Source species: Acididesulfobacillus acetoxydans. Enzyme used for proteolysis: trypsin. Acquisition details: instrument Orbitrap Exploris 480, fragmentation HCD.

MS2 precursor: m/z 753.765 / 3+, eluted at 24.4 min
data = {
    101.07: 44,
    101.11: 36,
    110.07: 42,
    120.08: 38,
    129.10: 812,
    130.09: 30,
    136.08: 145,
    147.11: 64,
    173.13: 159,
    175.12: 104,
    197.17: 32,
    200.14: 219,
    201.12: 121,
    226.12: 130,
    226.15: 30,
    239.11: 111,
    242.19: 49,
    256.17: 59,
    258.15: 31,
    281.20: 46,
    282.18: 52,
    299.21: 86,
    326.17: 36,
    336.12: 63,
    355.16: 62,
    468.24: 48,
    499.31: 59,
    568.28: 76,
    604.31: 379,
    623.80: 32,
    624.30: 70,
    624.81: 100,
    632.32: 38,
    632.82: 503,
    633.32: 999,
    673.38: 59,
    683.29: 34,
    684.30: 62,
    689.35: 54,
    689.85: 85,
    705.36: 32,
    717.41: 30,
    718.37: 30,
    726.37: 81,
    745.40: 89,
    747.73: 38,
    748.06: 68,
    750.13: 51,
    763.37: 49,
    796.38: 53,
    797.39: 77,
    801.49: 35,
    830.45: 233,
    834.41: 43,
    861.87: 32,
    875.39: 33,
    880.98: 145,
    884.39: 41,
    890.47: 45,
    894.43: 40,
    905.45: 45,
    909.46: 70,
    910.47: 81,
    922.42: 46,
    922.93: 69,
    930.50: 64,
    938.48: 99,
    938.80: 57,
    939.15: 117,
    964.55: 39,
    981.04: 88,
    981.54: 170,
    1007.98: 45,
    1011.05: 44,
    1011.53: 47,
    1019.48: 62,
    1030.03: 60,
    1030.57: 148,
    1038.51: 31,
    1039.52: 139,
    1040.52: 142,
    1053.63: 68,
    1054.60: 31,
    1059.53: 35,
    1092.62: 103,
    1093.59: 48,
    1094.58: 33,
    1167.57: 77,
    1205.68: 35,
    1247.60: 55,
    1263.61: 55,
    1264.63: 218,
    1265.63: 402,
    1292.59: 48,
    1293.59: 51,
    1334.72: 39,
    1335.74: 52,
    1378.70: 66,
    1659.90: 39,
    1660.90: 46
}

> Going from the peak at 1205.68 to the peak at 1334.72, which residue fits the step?
The step is 129.04; glutamate (E) has residue mass 129.04 and matches it.

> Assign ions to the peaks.
imm(Q) (101.07), imm(K) (101.11), y(1)-H2O (129.10), y(1)-NH3 (130.09), imm(Y) (136.08), y(1) (147.11), b(2) (200.14), y(2)-H2O (258.15), b(3)-H2O (281.20), b(3)-NH3 (282.18), b(3) (299.21), y(6) (673.38), y(13)²⁺ (717.41), y(7) (801.49), y(15)²⁺ (830.45), y(16)²⁺ (880.98), y(17)²⁺ (930.50), y(8) (964.55), y(18)²⁺ (981.04), y(18)²⁺ iso1 (981.54), y(19)²⁺ (1030.57), y(10) (1092.62), y(11) (1205.68), y(12) (1334.72), y(15) (1659.90), y(15) iso1 (1660.90)

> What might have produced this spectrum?
1) AKVTVTPEVELGAYKGLQVEK, 99%